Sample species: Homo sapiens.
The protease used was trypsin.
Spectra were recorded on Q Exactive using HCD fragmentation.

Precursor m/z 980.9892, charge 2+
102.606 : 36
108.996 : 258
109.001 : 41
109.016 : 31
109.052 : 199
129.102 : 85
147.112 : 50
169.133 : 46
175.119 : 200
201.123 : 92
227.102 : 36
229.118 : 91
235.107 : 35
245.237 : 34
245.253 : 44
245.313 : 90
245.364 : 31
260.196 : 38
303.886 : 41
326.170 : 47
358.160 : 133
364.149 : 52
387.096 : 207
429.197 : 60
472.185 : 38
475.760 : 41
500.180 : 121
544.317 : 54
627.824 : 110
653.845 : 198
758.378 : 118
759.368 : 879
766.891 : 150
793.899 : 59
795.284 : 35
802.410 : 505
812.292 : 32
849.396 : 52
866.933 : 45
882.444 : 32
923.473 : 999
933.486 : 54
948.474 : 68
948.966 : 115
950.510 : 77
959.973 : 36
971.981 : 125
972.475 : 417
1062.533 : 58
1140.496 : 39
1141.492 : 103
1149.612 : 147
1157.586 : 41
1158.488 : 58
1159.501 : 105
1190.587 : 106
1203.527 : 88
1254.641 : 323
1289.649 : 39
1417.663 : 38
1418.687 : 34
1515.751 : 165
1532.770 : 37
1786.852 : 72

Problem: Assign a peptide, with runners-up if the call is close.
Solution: DLEAPEVQESYRQQLR 99%

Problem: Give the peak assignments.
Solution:
- 175.119: y1+
- 544.317: y4+
- 950.510: y7+
- 653.845: y10++
- 1532.770: y12+
- 766.891: y12++
- 802.410: y13++
- 866.933: y14++
- 923.473: y15++
- 229.118: b2+
- 358.160: b3+
- 429.197: b4+
- 1417.663: b12+
- 1786.852: b15+
- 933.486: y7-NH3+
- 1062.533: y8-NH3+
- 1190.587: y9-NH3+
- 1289.649: y10-NH3+
- 1418.687: y11-NH3+
- 1515.751: y12-NH3+
- 758.378: y12-NH3++
- 793.899: y13-NH3++
- 201.123: a2+
- 971.981: precursor-H2O++
- 972.475: precursor-NH3++
- 227.102: internal-PE
- 326.170: internal-PEV